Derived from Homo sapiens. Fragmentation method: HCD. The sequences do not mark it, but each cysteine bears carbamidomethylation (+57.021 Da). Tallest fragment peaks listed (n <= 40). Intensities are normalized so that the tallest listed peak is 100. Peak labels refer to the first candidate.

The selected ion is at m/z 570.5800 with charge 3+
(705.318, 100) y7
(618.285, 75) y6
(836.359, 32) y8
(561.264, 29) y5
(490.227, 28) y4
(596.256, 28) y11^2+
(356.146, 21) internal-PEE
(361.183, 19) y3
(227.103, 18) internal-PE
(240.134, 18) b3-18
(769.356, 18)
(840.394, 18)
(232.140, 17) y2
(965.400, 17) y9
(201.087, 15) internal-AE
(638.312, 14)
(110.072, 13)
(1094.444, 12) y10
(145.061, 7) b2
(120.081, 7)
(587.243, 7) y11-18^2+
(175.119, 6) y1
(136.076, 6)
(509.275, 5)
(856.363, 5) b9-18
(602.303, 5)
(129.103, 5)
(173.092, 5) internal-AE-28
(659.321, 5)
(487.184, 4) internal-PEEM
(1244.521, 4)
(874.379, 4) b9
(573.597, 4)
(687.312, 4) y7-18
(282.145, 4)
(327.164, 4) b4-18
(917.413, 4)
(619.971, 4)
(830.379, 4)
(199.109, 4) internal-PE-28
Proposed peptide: GSLSSSPEEMSGAEEGR
Confidence: 0.99
Backbone bonds with an ion: 12 of 16
Protein: DDB1- and CUL4-associated factor 8 (DCAF8, Q5TAQ9)
Taxon: Homo sapiens
Neutral mass: 1708.718 Da
Stretches of unproven order: G1-S2, L3-S6